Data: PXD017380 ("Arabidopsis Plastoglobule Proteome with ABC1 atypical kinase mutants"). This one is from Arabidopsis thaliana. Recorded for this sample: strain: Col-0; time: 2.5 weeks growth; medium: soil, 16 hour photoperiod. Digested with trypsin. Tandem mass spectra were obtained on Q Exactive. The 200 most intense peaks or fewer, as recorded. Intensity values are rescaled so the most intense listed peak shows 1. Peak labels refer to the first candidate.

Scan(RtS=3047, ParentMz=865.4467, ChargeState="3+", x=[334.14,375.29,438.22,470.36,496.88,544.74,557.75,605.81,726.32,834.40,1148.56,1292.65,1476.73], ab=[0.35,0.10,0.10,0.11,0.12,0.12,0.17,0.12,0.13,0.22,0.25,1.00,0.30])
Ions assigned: 1292.65 y11, 334.14 b3, 834.40 y7
Assignment: ADFVPLPFASASVPFTITGLDWDK [tentative, 60%]